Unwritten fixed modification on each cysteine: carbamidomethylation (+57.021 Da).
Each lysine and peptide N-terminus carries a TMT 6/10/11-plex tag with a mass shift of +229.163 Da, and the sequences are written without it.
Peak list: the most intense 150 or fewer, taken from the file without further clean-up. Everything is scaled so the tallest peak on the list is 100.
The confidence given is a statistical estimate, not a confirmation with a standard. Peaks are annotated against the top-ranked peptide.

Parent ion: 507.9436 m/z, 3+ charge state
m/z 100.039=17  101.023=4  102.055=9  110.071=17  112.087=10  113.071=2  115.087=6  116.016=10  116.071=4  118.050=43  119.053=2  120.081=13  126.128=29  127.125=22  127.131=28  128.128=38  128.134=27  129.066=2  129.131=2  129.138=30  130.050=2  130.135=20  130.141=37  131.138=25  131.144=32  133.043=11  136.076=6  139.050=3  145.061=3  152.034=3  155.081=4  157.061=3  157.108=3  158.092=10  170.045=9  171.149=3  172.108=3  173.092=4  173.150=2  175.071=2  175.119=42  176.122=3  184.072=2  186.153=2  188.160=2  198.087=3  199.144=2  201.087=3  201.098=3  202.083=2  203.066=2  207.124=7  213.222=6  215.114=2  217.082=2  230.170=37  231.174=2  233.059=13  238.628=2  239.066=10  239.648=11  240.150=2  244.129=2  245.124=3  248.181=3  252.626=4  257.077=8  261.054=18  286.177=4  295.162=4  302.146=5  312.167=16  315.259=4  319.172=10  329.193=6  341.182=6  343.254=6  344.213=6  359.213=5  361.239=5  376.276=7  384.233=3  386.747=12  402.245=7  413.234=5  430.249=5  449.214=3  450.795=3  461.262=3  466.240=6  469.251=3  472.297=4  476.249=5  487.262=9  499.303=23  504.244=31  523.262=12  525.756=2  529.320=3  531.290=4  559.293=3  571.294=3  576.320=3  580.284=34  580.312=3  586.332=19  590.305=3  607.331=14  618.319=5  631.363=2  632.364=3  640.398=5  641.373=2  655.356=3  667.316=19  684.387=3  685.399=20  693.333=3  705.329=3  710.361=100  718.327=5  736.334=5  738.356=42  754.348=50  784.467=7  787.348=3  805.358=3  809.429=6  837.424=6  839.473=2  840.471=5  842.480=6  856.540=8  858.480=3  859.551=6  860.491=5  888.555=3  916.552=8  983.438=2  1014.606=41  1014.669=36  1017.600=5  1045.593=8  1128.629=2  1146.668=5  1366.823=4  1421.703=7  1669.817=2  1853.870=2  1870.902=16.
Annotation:
* 175.119 = y1+ +R
* 329.193 = y3+ +PG
* 487.262 = y5+ +GT
* 586.332 = y6+ +V
* 685.399 = y7+ +V
* 784.467 = y8+ +V
* 461.262 = y9++ +H
* 344.213 = b1+ +N
* 504.244 = b2+ +C
* 738.356 = b4+ +PH
* 837.424 = b5+ +V
* 157.108 = y1-H2O+
* 158.092 = y1-NH3+
* 215.114 = y2-NH3+
* 312.167 = y3-NH3+
* 469.251 = y5-H2O+
* 476.249 = a2+
* 710.361 = a4+
* 809.429 = a5+
* 110.071 = Imm-H
* 112.087 = Imm-R-NH3
* 133.043 = Imm-C(cam)
* 230.170 = intact tag
* 126.128 = reporter ion
* 127.125 = reporter ion
* 127.131 = reporter ion
* 128.128 = reporter ion
* 128.134 = reporter ion
* 129.131 = reporter ion
* 129.138 = reporter ion
* 130.135 = reporter ion
* 130.141 = reporter ion
* 131.138 = reporter ion
* 131.144 = reporter ion
* 176.122 = y1+ M+1
* 231.174 = intact tag M+1
ID: NCPHVVVGTPGR (99%)
Intensity explained: 48%; Backbone bonds with an ion: 9 of 11; Organism: Homo sapiens; Precursor neutral mass: 1520.809 Da

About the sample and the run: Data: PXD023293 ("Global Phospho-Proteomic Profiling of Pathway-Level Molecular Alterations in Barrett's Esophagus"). Sample: Homo sapiens. Recorded for this sample: material: esophageal biopsy; multiplexed: Barrett's esophagus, paired adjacent normal and non-Barrett's control biopsies. Enzymatic digestion was performed using trypsin. Instrument of acquisition: Q Exactive HF-X. The peak lists were processed by MaxQuant, which moves fragments of known charge to their 1+ m/z.